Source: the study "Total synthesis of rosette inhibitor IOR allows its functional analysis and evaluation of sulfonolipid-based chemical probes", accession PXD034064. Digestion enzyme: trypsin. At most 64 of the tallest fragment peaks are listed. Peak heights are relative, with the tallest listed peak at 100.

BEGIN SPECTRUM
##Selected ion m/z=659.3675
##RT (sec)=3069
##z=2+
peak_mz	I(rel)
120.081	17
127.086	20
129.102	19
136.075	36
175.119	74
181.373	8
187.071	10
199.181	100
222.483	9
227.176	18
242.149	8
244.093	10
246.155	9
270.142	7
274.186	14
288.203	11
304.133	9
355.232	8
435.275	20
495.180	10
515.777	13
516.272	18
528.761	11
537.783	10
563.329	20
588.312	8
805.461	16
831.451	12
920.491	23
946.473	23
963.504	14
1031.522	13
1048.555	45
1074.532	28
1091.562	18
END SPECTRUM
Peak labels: 120.081 F immonium; 175.119 y1; 199.181 a2; 227.176 b2; 242.149 int. IQ; 244.093 int. QD; 288.203 y2; 355.232 b3; 435.275 y3; 563.329 y4; 831.451 y6-NH3; 946.473 y7-NH3; 963.504 y7; 1074.532 y8-NH3; 1091.562 y8
Interpretation: IIQDNK(+43.01)QFLR 85%
Mods: carbamylation on K6 | Calculated monoisotopic mass: 1316.7201 Da | Explained intensity: 55% | Bonds covered: 6 of 9 | Organism: Salpingoeca rosetta | Residues whose order the peaks leave open: D4-K6